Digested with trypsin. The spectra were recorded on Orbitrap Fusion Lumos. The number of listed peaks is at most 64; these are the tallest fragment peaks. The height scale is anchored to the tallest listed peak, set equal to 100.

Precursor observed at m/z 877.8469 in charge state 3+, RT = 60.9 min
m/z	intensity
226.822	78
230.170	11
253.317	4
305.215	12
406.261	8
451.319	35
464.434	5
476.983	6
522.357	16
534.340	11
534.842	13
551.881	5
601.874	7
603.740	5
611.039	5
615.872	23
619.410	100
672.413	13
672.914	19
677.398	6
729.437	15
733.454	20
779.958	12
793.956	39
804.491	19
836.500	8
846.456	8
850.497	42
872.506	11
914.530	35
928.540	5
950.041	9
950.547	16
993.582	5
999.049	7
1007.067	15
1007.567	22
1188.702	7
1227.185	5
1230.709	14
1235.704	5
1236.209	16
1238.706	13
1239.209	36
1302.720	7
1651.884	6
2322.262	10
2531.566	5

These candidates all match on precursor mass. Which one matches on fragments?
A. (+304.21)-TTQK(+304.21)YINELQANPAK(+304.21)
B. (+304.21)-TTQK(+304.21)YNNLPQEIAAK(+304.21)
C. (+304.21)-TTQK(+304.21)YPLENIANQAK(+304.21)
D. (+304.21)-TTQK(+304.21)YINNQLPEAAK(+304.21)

A, (+304.21)-TTQK(+304.21)YINELQANPAK(+304.21).

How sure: 99%
Ion assignments: y1 +K(+304.21) 451.319, y2 +A 522.357, y3 +P 619.410, y4 +N 733.454, y5 +A 804.491, b1 +(+304.21)-T 406.261, b4^2 +TQK(+304.21) 534.340, b5^2 +Y 615.872, b6^2 +I 672.413, b7^2 +N 729.437, b8^2 +E 793.956, b9^2 +L 850.497, b10^2 +Q 914.530, b11^2 +A 950.041, b12^2 +N 1007.067, whole tag 305.215, b4^2 iso1 534.842, b6^2 iso1 672.914, b11^2 iso1 950.547, b12^2 iso1 1007.567